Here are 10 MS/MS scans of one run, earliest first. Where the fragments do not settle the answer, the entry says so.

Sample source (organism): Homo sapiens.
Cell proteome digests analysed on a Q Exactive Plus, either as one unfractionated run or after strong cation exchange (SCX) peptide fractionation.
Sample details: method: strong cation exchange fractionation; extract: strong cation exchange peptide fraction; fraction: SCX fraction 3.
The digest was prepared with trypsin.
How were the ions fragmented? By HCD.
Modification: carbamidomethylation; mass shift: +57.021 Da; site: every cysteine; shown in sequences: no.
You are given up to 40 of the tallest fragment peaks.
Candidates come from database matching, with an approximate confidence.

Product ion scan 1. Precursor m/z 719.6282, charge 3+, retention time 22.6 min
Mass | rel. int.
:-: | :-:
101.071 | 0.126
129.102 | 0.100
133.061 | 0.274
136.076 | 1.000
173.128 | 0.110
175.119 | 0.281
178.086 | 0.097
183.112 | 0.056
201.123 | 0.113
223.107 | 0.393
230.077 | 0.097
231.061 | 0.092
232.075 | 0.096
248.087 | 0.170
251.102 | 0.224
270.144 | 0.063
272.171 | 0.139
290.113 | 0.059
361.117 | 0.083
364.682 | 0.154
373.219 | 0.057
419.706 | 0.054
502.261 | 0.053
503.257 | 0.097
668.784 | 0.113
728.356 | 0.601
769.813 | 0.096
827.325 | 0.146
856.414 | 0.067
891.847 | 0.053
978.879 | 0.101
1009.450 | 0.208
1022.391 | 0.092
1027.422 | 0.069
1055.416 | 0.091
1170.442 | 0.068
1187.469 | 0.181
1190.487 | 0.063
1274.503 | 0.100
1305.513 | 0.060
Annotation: imm. Q (101.071), a2 (173.128), y1 (175.119), b2-H2O (183.112), b2 (201.123), b3-H2O (270.144), y2 (272.171), y11++ (668.784), y13++ (769.813), y15++ (891.847), y17++ (978.879), y18++ (1022.391)
Possible identities: {"LSSSEDSDGEQDCDKTMPR": 0.90}
PTMs: only the fixed ones

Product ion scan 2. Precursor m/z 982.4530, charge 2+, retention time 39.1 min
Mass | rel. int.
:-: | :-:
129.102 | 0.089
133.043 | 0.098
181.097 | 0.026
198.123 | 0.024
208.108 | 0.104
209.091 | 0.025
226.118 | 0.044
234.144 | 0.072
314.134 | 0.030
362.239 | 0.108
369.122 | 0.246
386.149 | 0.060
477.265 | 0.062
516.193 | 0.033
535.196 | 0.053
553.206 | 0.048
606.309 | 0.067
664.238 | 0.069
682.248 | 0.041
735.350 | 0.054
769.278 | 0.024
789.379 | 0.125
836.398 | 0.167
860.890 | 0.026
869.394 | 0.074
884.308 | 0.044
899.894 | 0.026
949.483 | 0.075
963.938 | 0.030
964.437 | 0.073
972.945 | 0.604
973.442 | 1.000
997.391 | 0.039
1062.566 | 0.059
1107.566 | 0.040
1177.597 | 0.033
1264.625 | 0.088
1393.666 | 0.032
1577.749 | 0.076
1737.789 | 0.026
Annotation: y1-H2O (129.102), imm. C(cam) (133.043), a2 (198.123), b2-H2O (208.108), b2-NH3 (209.091), b2 (226.118), y2 (234.144), int(PSE) (314.134), y3 (362.239), b3-NH3 (369.122), b3 (386.149), y4 (477.265), int(PSESD) (516.193), b5-NH3 (553.206), y5 (606.309), b6-NH3 (682.248), y6 (735.350), b7-NH3 (769.278), y14++ (789.379), y7 (836.398), y15++ (869.394), b8-NH3 (884.308), b16-H2O++ (899.894), y8 (949.483), p-H2O++ (972.945), p-NH3++ (973.442), b9-NH3 (997.391), y9 (1062.566), y10 (1177.597), y11 (1264.625), y12 (1393.666), y14 (1577.749), y15 (1737.789)
Possible identities: {"QPCPSESDIITEEDKSK via the M+1 peak": 0.90}
PTMs: only the fixed ones

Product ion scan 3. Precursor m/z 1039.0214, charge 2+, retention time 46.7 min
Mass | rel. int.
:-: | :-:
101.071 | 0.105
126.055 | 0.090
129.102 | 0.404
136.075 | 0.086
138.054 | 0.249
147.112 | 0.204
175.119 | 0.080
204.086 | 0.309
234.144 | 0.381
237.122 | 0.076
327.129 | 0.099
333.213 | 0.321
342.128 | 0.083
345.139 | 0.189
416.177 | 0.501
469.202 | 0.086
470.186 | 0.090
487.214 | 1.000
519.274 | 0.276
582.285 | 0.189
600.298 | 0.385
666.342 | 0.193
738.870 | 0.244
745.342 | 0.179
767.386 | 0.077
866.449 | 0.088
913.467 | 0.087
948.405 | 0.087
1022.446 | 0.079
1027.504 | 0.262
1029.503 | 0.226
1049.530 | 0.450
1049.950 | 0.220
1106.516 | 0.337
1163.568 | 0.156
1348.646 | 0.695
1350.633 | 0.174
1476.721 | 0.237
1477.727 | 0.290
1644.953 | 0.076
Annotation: imm. Q (101.071), y1-H2O (129.102), y1 (147.112), y2 (234.144), b3-H2O (327.129), y3 (333.213), b3 (345.139), b4 (416.177), b5-H2O (469.202), b5-NH3 (470.186), b5 (487.214), y5 (519.274), y11++ (582.285), b6 (600.298), y6 (666.342), y14++ (738.870), y7 (767.386), y17++ (866.449), b9 (913.467), b10 (1027.504), p-H2O++ (1029.503), y10 (1049.530), y11 (1163.568), y13 (1348.646), y14 (1476.721), y14 isotope (1477.727)
Possible identities: {"DTQAAIKGQNPNATFGEVSK via the M+1 peak": 0.90}
PTMs: none

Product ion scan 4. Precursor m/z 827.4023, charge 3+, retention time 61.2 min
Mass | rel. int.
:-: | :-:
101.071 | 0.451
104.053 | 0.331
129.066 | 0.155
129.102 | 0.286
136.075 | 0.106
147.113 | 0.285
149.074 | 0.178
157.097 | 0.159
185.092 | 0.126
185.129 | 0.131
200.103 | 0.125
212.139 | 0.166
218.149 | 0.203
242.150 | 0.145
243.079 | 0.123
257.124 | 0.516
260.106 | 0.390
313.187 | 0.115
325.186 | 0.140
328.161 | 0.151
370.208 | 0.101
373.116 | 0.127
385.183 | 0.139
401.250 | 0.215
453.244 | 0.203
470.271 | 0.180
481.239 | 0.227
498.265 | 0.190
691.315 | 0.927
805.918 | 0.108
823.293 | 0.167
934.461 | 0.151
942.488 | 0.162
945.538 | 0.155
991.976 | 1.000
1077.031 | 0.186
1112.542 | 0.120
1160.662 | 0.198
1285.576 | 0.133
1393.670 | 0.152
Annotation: a2 (101.071), b2 (129.066), y1-H2O (129.102), imm. Y (136.075), y1 (147.113), int(GV) (157.097), int(AL) (185.129), int(QA) (200.103), y2 (218.149), int(AGL) (242.150), b3 (257.124), int(QAL) (313.187), b4 (328.161), int(QAGL) (370.208), int(PCD) (373.116), b5 (385.183), a6 (470.271), b6-NH3 (481.239), b6 (498.265), y16++ (805.918), y10 (945.538), y19++ (991.976), y21++ (1077.031), y22++ (1112.542), y12 (1160.662)
Possible identities: {"AGQAGLPCDYTAN(deam)SKGGVTTQALAK": 0.90}
PTMs: deamidation on N13

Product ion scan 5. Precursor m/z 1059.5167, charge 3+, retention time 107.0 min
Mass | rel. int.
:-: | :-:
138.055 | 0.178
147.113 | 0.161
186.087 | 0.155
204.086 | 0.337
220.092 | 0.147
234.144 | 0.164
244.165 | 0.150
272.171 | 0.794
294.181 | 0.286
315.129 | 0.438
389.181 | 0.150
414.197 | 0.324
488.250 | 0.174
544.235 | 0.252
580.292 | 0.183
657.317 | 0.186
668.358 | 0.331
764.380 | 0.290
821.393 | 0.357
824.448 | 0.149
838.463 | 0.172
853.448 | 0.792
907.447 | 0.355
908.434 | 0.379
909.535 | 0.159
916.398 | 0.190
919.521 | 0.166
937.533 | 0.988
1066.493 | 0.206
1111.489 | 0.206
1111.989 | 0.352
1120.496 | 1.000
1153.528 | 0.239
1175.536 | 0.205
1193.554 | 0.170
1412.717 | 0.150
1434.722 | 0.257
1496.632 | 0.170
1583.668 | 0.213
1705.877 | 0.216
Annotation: y1 (147.113), y2 (234.144), int(PGSSSQ) (544.235), y6 (580.292), y8 (764.380), y9 (821.393), b9 (838.463), y10 (908.434), a10 (909.535), b10-H2O (919.521), b10 (937.533), y12 (1066.493), y25-H2O++ (1111.489), y25-NH3++ (1111.989), y25++ (1120.496), y13 (1153.528), y17 (1496.632), y18 (1583.668)
Possible identities: {"VGLPSPSSLVPGSSSQLSGN(deam)GNSGTSGPSGSTTSK": 0.75, "VGLPSPSSLVPGSSSQLSGNGN(deam)SGTSGPSGSTTSK": 0.15}

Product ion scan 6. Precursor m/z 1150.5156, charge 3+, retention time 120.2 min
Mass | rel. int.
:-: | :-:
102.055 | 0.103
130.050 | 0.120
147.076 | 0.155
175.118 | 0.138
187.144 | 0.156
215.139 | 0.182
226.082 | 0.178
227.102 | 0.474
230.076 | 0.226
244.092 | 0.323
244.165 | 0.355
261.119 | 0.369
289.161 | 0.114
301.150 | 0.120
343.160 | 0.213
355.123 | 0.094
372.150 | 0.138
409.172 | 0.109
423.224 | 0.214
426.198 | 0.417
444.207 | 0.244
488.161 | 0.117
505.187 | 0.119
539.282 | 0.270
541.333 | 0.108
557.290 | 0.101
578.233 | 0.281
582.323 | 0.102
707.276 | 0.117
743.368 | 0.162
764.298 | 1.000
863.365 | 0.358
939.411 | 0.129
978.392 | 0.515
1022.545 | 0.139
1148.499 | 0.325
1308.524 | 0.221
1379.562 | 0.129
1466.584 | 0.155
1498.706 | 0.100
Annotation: imm. E (102.055), y1 (175.118), a2 (187.144), b2 (215.139), int(NE-H2O) (226.082), int(PE) (227.102), int(NE) (244.092), y2 (289.161), int(QNE) (372.150), b4-H2O (423.224), y4 (578.233), int(PVGTQV) (582.323), y5 (707.276), y6 (764.298), y7 (863.365), y8 (978.392), b10 (1022.545), y10 (1148.499), y11 (1308.524), y12 (1379.562), y13 (1466.584), b14 (1498.706)
Possible identities: {"TLPEPVGTQVSMEEIQNESACGLDVGECENR via the M+1 peak": 0.90}
PTMs: only the fixed ones

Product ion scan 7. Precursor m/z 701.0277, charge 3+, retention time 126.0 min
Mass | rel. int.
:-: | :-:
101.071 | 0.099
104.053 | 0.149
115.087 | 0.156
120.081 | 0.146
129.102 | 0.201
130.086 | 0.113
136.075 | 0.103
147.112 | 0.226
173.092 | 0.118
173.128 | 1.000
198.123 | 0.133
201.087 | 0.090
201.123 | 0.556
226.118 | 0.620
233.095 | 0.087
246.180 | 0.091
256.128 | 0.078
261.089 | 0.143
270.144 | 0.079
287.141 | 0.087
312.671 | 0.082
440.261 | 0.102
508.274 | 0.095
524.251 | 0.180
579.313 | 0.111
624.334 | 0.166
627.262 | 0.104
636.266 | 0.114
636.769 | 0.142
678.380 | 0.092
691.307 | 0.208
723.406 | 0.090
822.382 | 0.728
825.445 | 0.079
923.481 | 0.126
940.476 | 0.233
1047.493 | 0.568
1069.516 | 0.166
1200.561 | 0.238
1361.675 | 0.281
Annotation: imm. Q (101.071), imm. M (104.053), y1-H2O (129.102), y1-NH3 (130.086), y1 (147.112), a2 (173.092), b2 (201.087), a3 (270.144), y10++ (524.251), y8 (822.382), b10-H2O (923.481), y10 (1047.493)
Possible identities: {"EAPATSIATVLPQPMTSAMGK": 0.60}

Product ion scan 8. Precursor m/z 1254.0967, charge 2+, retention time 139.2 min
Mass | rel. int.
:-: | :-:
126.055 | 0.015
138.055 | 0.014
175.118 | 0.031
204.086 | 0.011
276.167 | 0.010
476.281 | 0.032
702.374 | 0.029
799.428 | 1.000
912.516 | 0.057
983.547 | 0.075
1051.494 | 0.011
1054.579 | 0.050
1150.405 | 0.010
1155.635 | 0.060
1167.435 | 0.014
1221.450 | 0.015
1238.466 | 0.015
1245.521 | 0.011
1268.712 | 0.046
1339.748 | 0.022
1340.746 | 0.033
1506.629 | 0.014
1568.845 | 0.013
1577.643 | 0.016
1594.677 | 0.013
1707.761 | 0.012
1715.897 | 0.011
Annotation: y1 (175.118), y2 (276.167), y4 (476.281), y6 (702.374), y7 (799.428), y8 (912.516), y9 (983.547), y10 (1054.579), b10-NH3 (1150.405), y11 (1155.635), b10 (1167.435), b11-NH3 (1221.450), b11 (1238.466), y12 (1268.712), y13 (1339.748), y13 isotope (1340.746), b14-NH3 (1506.629), y15 (1568.845), b15-NH3 (1577.643), b15 (1594.677), b16 (1707.761)
Possible identities: {"ANCSDNEFTQALTAAIPPESLTR via the M+1 peak": 0.90}
PTMs: only the fixed ones

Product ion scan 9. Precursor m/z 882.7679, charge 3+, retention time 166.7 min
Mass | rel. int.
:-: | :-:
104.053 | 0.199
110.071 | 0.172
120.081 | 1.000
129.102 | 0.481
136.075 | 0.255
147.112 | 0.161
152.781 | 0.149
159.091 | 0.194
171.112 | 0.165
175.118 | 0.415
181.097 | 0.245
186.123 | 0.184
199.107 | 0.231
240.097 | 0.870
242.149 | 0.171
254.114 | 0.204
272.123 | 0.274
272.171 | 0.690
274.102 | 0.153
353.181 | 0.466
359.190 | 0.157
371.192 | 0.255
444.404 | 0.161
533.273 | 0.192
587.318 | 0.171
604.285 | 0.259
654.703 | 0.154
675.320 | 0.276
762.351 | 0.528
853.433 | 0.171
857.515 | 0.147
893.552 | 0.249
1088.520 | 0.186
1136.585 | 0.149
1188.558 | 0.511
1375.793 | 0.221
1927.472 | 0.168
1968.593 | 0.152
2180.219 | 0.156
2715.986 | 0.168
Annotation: imm. M (104.053), imm. F (120.081), int(PT-CO) (171.112), y1 (175.118), int(PT-H2O) (181.097), int(PT) (199.107), b2-NH3 (240.097), int(QL) (242.149), y2 (272.171), b3-NH3 (353.181), int(PTFLQ) (587.318), y5 (604.285), y6 (675.320), y7 (762.351), y11 (1188.558)
Possible identities: {"QQLPTFLQQMQNPDTLSAMSNPR via the M+1 peak": 0.80, "Q(deam)QLPTFLQQMQNPDTLSAMSNPR": 0.05}

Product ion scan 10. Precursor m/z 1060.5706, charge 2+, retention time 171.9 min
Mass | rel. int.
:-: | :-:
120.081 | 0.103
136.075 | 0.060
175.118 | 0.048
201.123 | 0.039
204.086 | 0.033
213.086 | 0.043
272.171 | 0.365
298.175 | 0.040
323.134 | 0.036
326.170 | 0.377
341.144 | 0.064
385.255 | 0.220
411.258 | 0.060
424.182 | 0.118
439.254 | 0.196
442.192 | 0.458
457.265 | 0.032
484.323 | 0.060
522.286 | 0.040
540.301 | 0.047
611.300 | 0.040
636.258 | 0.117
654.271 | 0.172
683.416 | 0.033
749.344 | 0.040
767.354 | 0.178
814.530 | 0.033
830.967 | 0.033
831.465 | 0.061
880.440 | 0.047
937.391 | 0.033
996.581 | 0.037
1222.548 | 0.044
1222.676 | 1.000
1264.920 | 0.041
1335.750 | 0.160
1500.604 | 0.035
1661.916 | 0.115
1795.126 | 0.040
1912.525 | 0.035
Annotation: y1 (175.118), b2-NH3 (213.086), y2 (272.171), int(PDL) (326.170), b3-NH3 (341.144), y3 (385.255), int(PDLL) (439.254), b4-NH3 (442.192), y4 (484.323), int(PEALEA) (611.300), b6-NH3 (654.271), y6 (683.416), b7-NH3 (767.354), y15++ (830.967), y15++ isotope (831.465), b8-NH3 (880.440), y9 (996.581), y11 (1222.676), y12 (1335.750)
Possible identities: {"QTQTPDLLPEALEAQVLPR via the M+1 peak": 0.40, "Q(deam)TQTPDLLPEALEAQVLPR": 0.40, "QTQ(deam)TPDLLPEALEAQVLPR": 0.05}